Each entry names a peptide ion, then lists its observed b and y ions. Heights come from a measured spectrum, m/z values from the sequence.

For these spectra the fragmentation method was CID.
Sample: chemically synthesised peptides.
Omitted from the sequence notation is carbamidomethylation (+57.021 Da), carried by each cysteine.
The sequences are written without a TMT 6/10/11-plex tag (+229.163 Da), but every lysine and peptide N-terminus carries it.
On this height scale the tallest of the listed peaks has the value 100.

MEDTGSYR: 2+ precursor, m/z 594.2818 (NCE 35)
175.119	3	y(1)
338.182	2	y(2)
361.211	4	b(1)
482.236	2	y(4)
490.253	12	b(2)
583.283	100	y(5)
605.280	83	b(3)
698.310	8	y(6)
706.328	4	b(4)
763.349	4	b(5)
827.353	5	y(7)
850.381	14	b(6)
1013.445	10	b(7)

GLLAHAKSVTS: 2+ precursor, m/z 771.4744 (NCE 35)
287.192	10	b(1)
400.276	23	b(2)
513.360	35	b(3)
515.298	2	y(8)^2+
571.840	2	y(9)^2+
575.379	44	b(7)^2+
584.397	38	b(4)
618.895	44	b(8)^2+
628.382	2	y(10)^2+
668.429	100	b(9)^2+
718.953	77	b(10)^2+
721.456	25	b(5)
750.456	32	y(5)
792.493	14	b(6)
821.493	28	y(6)
958.552	36	y(7)
1029.589	28	y(8)
1142.673	13	y(9)
1236.783	1	b(8)
1255.757	2	y(10)

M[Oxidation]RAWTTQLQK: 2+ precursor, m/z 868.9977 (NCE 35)
376.276	82	y(1)
377.206	15	b(1)
504.334	41	y(2)
533.307	9	b(2)
560.792	6	b(7)^2+
567.329	3	y(7)^2+
604.344	9	b(3)
617.418	56	y(3)
680.899	12	y(9)^2+
681.364	29	b(9)^2+
745.477	32	y(4)
790.423	56	b(4)
846.525	100	y(5)
947.572	21	y(6)
992.518	12	b(6)
1120.577	18	b(7)
1133.652	24	y(7)
1204.689	38	y(8)
1233.661	29	b(8)
1360.790	6	y(9)
1361.720	65	b(9)

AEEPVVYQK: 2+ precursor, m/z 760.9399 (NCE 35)
301.207	11	b(1)
376.276	15	y(1)
430.250	34	b(2)
504.334	19	y(2)
559.292	70	b(3)
656.345	12	b(4)
667.398	50	y(3)
766.466	8	y(4)
854.482	36	b(6)
865.534	6	y(5)
962.587	100	y(6)
1017.545	16	b(7)
1091.630	22	y(7)
1145.604	11	b(8)
1220.672	15	y(8)

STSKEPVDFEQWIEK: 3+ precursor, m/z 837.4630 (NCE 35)
317.202	1	b(1)
376.276	11	y(1)
418.250	2	b(2)
431.774	2	b(4)^2+
496.295	13	b(5)^2+
505.282	17	b(3)
544.821	3	b(6)^2+
594.355	11	b(7)^2+
618.402	19	y(3)
651.869	100	b(8)^2+
711.877	1	y(9)^2+
725.403	10	b(9)^2+
789.924	29	b(10)^2+
804.482	25	y(4)
824.925	1	y(11)^2+
853.954	33	b(11)^2+
862.540	1	b(4)
932.540	15	y(5)
946.993	24	b(12)^2+
991.582	6	b(5)
1003.535	12	b(13)^2+
1047.070	3	y(13)^2+
1061.583	5	y(6)
1068.057	7	b(14)^2+
1097.593	4	y(14)^2+
1187.704	2	b(7)
1208.651	29	y(7)
1302.731	3	b(8)
1323.678	5	y(8)
1519.799	6	y(10)
1578.842	2	b(10)

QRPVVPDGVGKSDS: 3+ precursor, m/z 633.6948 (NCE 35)
355.729	3	b(4)^2+
405.263	13	b(5)^2+
453.790	7	b(6)^2+
497.256	3	y(8)^2+
511.303	100	b(7)^2+
514.330	3	b(2)
539.814	7	b(8)^2+
545.783	13	y(9)^2+
589.348	3	b(9)^2+
617.859	7	b(10)^2+
665.367	3	y(4)
693.377	10	y(12)^2+
710.451	3	b(4)
722.388	20	y(5)
809.519	13	b(5)
821.457	10	y(6)
878.478	77	y(7)
1021.599	7	b(7)
1090.558	10	y(9)

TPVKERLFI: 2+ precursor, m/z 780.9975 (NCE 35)
331.218	29	b(1)
507.323	4	b(5)^2+
517.832	1	y(6)^2+
527.339	3	b(3)
548.355	25	y(4)
567.366	1	y(7)^2+
585.374	33	b(6)^2+
615.892	53	y(8)^2+
641.916	21	b(7)^2+
677.398	6	y(5)
715.450	66	b(8)^2+
884.597	6	b(4)
1013.640	18	b(5)
1034.656	6	y(6)
1133.724	2	y(7)
1230.777	100	y(8)